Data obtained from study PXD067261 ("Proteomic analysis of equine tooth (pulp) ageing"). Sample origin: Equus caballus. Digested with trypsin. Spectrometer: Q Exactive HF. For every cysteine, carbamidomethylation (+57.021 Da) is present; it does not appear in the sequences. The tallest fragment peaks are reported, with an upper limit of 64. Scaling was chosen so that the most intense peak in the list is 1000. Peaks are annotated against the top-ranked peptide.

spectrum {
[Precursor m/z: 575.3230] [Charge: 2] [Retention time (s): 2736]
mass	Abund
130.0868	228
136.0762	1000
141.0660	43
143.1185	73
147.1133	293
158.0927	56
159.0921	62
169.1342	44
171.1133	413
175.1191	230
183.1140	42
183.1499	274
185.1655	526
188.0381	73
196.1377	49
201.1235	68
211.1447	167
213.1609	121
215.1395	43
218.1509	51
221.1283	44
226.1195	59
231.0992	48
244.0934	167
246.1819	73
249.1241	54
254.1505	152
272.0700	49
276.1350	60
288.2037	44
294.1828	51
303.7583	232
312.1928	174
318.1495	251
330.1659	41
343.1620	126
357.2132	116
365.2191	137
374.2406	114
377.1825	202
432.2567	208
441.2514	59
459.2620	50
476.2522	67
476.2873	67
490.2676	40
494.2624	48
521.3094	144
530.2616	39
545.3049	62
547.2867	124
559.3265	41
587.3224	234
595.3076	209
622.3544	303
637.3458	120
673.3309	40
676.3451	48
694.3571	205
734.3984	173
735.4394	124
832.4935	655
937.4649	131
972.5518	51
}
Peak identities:
- 147.1133: y1 +K
- 246.1819: y2 +V
- 374.2406: y3 +Q
- 521.3094: y4 +F
- 622.3544: y5 +T
- 735.4394: y6 +I
- 832.4935: y7 +P
- 490.2676: y8++ +M[Oxidation]
- 171.1133: b2 +IG
- 318.1495: b3 +M[Oxidation]
- 130.0868: y1-NH3
- 357.2132: y3-NH3
- 972.5518: y9-CH4SO
- 254.1505: b3-CH4SO
- 143.1185: a2
- 294.1828: internal PIT-H2O
- 312.1928: internal PIT
- 377.1825: internal TFQ
- 459.2620: internal PITF
- 476.2522: internal TFQV
- 587.3224: internal PITFQ
Interpretation: IGM[Oxidation]PITFQVK [very strong, 99%]
Theoretical neutral mass: 1148.6264 Da
Precursor mass error: +4.4 ppm
Intensity explained: 41%
Protein: Integrin beta (ITGB2, A0A5F5PT22)
Residues: 506-515
Species: Equus caballus
Order not fixed by the main ion series: I1-G2